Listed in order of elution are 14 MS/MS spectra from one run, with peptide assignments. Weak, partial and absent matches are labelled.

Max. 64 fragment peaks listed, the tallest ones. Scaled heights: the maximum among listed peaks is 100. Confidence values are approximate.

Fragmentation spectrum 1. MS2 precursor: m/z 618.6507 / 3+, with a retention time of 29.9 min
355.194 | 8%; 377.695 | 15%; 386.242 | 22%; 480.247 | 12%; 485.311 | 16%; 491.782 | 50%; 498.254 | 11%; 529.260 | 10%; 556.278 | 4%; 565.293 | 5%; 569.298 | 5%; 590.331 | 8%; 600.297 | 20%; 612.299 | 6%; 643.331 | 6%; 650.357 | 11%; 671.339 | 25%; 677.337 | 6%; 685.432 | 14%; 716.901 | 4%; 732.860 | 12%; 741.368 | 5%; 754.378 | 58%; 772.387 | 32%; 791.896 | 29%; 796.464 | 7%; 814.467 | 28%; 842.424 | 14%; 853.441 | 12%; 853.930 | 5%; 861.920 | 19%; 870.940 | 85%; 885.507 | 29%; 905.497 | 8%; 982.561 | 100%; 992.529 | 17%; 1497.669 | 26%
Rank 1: LGTTQSHHSLW[+15.9949]FAQPK, probability 70% / other, probability 30%
What each peak is:
  870.940 y15^2+
  791.896 y13^2+
  861.920 y15-H2O^2+
  992.529 y8
  842.424 y14^2+
  732.860 b13-H2O^2+
  590.331 y5
  355.194 b4-H2O
  905.497 y7
  677.337 y11^2+
  565.293 y9^2+
  741.368 y12^2+
  556.278 y9-H2O^2+

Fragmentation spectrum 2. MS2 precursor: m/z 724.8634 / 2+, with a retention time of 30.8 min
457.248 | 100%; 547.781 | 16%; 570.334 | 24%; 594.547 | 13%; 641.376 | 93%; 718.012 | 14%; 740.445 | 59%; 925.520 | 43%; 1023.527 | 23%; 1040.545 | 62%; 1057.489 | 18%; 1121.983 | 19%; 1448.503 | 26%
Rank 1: STGYDNAVALPAGGR, probability 90%
Molecular formula: C61H97N19O22
Precursor mass error: +4.6 ppm
Intensity explained: 79%
Order taken from the database: S1-Y4, N6-A7, P11-R15
What each peak is:
  457.248 y5
  641.376 y7
  1040.545 y11
  740.445 y8
  925.520 y10
  570.334 y6
  1023.527 y11-NH3

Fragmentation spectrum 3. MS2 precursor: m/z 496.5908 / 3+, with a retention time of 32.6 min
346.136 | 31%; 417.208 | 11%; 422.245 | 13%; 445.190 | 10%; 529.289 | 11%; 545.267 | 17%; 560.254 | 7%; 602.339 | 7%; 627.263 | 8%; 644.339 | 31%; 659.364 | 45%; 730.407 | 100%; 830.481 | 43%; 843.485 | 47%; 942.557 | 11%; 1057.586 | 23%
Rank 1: AETEDVIAGW[+15.9949]RPK, probability 55% / AETEDVIAGWRP[+15.9949]K, probability 15% / other, probability 30%
What each peak is (top candidate):
  730.407 y6
  843.485 y7
  659.364 y5
  644.339 y11^2+
  1057.586 y9
  422.245 y7^2+
  529.289 y9^2+
  942.557 y8
  627.263 b6-H2O
  602.339 y4

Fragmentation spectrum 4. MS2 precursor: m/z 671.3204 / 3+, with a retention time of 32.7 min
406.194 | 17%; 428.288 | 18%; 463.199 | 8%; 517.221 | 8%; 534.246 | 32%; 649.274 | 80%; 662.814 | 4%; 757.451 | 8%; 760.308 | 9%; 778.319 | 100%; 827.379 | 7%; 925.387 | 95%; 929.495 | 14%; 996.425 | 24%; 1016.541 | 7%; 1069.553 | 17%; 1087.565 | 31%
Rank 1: SKVISELGDSAFEDQC[+57.0215]GR[+14.0157], probability 85% / other, probability 15%
Molecular formula: C83H134N24O32S
Precursor mass error: +3.8 ppm
Intensity explained: 98%
Order taken from the database: S1-I4, S5-L7, G8-D9, C16-R18
What each peak is:
  778.319 y6
  925.387 y7
  649.274 y5
  534.246 y4
  1087.565 b11
  996.425 y8
  428.288 b4
  1069.553 b11-H2O
  406.194 y3
  929.495 b9
  760.308 y6-H2O
  757.451 b7
  517.221 y4-NH3
  463.199 y7^2+
  1016.541 b10

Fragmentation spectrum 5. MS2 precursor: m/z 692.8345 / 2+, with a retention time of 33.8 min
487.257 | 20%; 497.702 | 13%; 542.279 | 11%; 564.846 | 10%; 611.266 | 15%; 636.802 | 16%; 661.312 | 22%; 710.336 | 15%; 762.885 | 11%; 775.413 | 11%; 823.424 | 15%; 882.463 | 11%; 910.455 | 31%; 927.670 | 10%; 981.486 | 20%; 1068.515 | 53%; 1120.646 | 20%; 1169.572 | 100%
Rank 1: SQTSASLVDFS[+27.9949]SK, probability 45% / SQTSASLVDFSS[+27.9949]K, probability 45%
Organism: Arabidopsis thaliana
What each peak is (top candidate):
  1169.572 y11
  1068.515 y10
  910.455 y8
  981.486 y9
  611.266 y5
  710.336 y6
  823.424 y7

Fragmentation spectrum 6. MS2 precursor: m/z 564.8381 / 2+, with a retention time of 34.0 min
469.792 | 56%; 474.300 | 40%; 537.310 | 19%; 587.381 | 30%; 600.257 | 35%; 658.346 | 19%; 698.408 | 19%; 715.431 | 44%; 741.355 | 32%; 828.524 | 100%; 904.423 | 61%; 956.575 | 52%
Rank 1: TAQLQLAE[+14.0157]IK, probability 80% / other, probability 20%
What each peak is:
  828.524 y7
  469.792 y8-H2O^2+
  956.575 y8
  715.431 y6
  474.300 y4
  587.381 y5
  698.408 y6-NH3

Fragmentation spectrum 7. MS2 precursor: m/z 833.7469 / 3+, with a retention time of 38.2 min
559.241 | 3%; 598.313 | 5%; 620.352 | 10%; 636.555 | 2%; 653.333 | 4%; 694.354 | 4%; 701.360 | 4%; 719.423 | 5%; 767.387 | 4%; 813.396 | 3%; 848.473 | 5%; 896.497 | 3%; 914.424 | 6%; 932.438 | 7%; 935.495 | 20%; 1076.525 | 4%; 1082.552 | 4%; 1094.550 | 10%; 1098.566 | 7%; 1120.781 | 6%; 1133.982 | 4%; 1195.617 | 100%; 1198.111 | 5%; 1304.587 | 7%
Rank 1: ILC[+57.0215]HFETLSSDPSFEEHPPKK selected as M+1, probability 60% / other, probability 40%
What each peak is:
  1195.617 y10
  1098.566 y9
  914.424 y16^2+
  598.313 y10^2+
  653.333 b5-H2O

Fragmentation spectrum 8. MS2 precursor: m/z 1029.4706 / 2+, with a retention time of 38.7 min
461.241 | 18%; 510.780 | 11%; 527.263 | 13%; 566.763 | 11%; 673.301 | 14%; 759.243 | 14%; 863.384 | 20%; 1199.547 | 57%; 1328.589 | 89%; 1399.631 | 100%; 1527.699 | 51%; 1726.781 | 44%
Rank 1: AFNPTQAEETYS[+27.9949]MVTANR, probability 25% / AFNPTQAEET[+27.9949]YSMVTANR, probability 10% / other, probability 65%
What each peak is (top candidate):
  1399.631 y12
  1328.589 y11
  1199.547 y10
  1527.699 y13
  863.384 y15^2+
  461.241 y4

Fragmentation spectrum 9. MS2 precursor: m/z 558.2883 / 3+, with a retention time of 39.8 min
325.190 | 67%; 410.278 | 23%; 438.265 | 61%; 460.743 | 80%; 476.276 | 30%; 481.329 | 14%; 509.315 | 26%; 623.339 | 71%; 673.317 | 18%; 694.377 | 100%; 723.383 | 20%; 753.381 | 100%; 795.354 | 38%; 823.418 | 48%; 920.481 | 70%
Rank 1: PLNLAEDPEAFSELK, probability 99%
Molecular formula: C75H117N17O26
Precursor mass error: +4.5 ppm
Intensity explained: 88%
Order taken from the database: P1-N3, E6-D7, S12-K15
What each peak is:
  753.381 b7
  694.377 y6
  460.743 y8^2+
  623.339 y5
  920.481 y8
  325.190 b3
  438.265 b4
  823.418 y7
  476.276 y4
  509.315 b5
  410.278 a4

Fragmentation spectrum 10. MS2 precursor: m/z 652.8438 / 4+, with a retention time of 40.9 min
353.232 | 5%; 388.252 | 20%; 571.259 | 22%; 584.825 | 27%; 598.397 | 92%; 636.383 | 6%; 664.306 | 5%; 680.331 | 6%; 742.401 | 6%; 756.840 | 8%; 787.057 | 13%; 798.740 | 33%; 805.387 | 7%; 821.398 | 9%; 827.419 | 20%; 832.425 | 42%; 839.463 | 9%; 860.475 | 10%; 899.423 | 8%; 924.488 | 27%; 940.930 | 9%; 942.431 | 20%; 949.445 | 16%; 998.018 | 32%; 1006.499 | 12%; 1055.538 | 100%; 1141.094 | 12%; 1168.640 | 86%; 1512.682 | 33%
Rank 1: ITNGLDFEDKLH[+57.0215]PGGPFDPLGLAK, probability 20% / ITNGLDFEDK[+57.0215]LHPGGPFDPLGLAK, probability 15% / other, probability 65%
What each peak is (top candidate):
  1055.538 y19^2+
  598.397 y6
  1168.640 y12
  832.425 y23^3+
  798.740 y22^3+
  998.018 y18^2+
  584.825 y12^2+
  924.488 y17^2+
  388.252 y4
  860.475 y8

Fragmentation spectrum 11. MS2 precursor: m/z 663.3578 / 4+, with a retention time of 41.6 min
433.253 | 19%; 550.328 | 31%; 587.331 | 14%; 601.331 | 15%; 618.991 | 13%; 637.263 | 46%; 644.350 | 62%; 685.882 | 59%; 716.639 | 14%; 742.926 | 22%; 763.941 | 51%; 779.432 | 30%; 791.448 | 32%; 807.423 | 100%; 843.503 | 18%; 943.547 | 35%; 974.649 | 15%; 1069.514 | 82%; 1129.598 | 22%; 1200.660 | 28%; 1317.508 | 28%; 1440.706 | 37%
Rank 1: RIYPGGYFDPLGLAADPEKLDTLK selected as M+1, probability 90%
Molecular formula: C123H189N29O36
Intensity explained: 60%
Order taken from the database: R1-Y3, P4-G5, F8-D9, P10-L11, G12-L13, A15-D16, P17-K24
What each peak is:
  807.423 b7
  1069.514 b9
  644.350 b6
  685.882 y13^2+
  637.263 internal-PGGYFD
  943.547 y8
  1200.660 y11
  1129.598 y10
  433.253 b3
  587.331 b5

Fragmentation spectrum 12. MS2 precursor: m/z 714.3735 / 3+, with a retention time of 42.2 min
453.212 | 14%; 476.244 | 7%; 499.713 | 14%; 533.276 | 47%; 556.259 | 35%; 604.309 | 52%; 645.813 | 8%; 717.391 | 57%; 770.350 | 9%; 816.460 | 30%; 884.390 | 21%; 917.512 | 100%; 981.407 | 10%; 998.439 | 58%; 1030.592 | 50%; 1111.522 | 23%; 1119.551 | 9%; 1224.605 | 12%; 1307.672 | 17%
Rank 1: HLSDP[+15.9949]FGNNLLTVIAGTAER, probability 65% / H[+15.9949]LSDPFGNNLLTVIAGTAER, probability 5% / other, probability 30%
What each peak is (top candidate):
  917.512 y9
  998.439 b9
  717.391 y7
  604.309 y6
  1030.592 y10
  533.276 y5
  556.259 b10^2+
  816.460 y8
  1111.522 b10
  884.390 b8
  453.212 b4
  499.713 b9^2+
  1224.605 b11
  981.407 b9-NH3
  770.350 b7
  476.244 y4

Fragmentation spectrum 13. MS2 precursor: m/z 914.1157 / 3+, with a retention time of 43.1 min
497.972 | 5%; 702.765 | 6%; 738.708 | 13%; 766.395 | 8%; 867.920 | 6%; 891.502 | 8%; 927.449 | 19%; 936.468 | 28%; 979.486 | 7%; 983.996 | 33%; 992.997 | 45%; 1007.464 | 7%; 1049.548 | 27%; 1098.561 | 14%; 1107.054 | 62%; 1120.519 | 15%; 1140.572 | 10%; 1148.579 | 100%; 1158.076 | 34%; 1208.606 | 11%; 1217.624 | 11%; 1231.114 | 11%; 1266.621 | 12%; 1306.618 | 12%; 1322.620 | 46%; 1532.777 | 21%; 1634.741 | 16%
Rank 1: GPLNNW[+15.9949]ATHLSDPLHTTIIDTFSSS, probability 20% / GPLNNWATH[+15.9949]LSDPLHTTIIDTFSSS, probability 10% / GP[+15.9949]LNNWATHLSDPLHTTIIDTFSSS, probability 5% / other, probability 65%
What each peak is (top candidate):
  1148.579 b21-H2O^2+
  1107.054 b20^2+
  1322.620 b12
  992.997 b18^2+
  983.996 b18-H2O^2+
  936.468 b17^2+
  1049.548 b19^2+
  1532.777 b14
  927.449 b17-H2O^2+
  1098.561 b20-NH3^2+
  1231.114 b22^2+
  1007.464 b9

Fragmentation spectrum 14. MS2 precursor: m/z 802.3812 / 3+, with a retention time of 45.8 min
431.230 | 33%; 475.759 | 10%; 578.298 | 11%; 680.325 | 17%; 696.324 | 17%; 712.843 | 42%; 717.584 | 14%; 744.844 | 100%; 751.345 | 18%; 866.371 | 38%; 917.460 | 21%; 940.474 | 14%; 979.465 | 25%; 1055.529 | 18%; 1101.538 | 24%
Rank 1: LVW[+31.9898]FPGANPPEWLDGSM[+15.9949]IGDR, probability 40% / other, probability 60%
What each peak is:
  744.844 y13^2+
  712.843 y13-CH4SO^2+
  866.371 y8
  431.230 b3
  979.465 y9
  1101.538 y10-CH4SO
  917.460 b8
  751.345 y7
  696.324 y12^2+
  578.298 b4

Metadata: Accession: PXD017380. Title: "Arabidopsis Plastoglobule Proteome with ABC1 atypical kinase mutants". The analysed material came from Arabidopsis thaliana. Experimental condition: strain: Col-0; time: 2.5 weeks growth; medium: soil, 16 hour photoperiod. Protein digestion was performed with trypsin. The mass spectrometer was Q Exactive.